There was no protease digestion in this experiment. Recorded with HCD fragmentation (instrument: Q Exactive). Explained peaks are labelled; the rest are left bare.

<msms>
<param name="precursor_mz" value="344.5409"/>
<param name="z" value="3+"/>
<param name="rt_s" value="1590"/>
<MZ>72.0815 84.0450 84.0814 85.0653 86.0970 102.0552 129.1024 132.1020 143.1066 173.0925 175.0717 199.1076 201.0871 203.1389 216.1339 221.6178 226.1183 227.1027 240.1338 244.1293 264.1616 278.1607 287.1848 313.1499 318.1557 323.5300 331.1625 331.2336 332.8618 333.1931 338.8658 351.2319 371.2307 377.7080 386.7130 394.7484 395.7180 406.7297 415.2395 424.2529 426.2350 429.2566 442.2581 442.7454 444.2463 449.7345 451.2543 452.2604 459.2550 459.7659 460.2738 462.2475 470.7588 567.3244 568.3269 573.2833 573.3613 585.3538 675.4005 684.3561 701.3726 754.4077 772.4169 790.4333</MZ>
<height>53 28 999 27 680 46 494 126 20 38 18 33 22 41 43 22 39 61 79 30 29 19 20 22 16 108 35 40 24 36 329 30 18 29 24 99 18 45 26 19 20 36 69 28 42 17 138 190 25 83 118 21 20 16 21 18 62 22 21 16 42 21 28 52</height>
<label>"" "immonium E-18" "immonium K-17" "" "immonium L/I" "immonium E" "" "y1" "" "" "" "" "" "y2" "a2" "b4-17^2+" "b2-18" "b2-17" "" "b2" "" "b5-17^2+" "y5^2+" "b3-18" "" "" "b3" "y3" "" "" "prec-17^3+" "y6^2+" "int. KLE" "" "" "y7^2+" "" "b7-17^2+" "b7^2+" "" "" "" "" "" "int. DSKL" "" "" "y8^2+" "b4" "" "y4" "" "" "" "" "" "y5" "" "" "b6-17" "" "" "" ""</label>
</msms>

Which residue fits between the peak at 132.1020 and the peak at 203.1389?
They sit 71.0369 apart, and that matches alanine (A) (residue mass 71.0371).

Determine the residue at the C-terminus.
Leucine or isoleucine, L/I.

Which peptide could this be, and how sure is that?
KDSKLEKAL (0.99)

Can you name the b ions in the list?
b2, b3, b4 and b7.

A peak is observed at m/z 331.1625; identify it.
m/z 331.1625 corresponds to b3, i.e. the first 3 residues (KDS), charge 1+.

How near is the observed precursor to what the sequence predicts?
The calculated m/z is 344.5414, so the error is -1.3 ppm.